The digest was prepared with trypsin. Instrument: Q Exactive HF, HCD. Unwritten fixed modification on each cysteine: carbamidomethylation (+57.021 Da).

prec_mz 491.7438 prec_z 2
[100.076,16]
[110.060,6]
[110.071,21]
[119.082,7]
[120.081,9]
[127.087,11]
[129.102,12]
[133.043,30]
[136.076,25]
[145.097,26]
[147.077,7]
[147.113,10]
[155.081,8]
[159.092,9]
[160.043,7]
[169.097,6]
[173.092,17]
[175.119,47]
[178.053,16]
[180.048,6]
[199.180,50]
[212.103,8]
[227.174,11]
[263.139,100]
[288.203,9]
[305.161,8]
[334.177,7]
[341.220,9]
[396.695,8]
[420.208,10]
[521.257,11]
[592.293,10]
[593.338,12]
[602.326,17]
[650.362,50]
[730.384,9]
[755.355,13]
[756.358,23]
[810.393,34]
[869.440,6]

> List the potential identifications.
1. ATCGTGFIR (99%)

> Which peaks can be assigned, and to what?
175.12,y1+
288.20,y2+
593.34,y5+
650.36,y6+
810.39,y7+
173.09,b2+
396.70,y7-H2O++
155.08,b2-H2O+
145.10,a2+
120.08,imm F
133.04,imm C(cam)

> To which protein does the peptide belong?
Cilia- and flagella-associated protein 52 (CFAP52, A8ILK1), residues 339 to 347 (not unique: other genes encoding it, 1).